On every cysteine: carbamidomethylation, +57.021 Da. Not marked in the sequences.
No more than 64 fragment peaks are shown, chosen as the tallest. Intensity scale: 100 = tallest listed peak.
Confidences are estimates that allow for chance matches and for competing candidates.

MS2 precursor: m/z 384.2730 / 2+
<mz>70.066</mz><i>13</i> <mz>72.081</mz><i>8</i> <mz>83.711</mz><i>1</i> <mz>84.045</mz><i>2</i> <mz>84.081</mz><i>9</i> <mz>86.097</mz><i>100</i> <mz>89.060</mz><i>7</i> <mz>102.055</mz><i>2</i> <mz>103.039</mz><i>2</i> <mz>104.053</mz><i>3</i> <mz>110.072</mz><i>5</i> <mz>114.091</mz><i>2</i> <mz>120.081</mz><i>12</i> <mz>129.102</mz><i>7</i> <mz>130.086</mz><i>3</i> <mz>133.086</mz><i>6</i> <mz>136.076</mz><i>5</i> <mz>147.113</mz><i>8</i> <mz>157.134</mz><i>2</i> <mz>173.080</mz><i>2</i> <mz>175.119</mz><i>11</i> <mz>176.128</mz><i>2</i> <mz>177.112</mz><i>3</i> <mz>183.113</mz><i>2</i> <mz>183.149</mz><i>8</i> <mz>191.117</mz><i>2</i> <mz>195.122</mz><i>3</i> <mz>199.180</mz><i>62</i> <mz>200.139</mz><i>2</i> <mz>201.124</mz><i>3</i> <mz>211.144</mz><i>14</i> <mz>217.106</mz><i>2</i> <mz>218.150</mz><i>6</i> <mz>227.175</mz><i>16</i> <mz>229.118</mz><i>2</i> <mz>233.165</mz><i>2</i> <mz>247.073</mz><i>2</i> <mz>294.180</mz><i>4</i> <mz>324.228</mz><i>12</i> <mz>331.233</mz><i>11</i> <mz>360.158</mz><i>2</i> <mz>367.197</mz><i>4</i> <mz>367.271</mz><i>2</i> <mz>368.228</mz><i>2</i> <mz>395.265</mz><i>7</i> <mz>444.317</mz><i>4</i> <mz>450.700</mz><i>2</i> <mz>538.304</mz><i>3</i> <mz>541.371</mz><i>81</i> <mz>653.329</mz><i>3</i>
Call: LLPLLAK
Confidence: 0.90
Alternatives: LLPILAK 0.05
Modifications: none | Theoretical neutral mass: 766.5317 Da | Precursor mass error: -0.3 ppm | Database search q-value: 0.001 | Observed mass: 766.531 Da | Stretches of unproven order: none
Peaks accounted for (best match):
147.113  y1
218.150  y2
331.233  y3
444.317  y4
541.371  y5
227.175  b2
324.228  b3
129.102  y1-H2O
130.086  y1-NH3
200.139  y2-H2O
201.124  y2-NH3
199.180  a2
183.149  LP-CO internal
211.144  LP internal
395.265  PLLA internal
70.066  P immonium
84.081  K-NH3 immonium
86.097  L/I immonium

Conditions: Derived from Arabidopsis thaliana. Sample details: strain: Col-0; material: root; treatment: biotin 150 µM, 1 h; extract: streptavidin pull-down of biotinylated proteins. Enzyme used for proteolysis: trypsin. Data were collected on Q Exactive HF. The software merged each recognised isotope cluster into one peak at charge 1.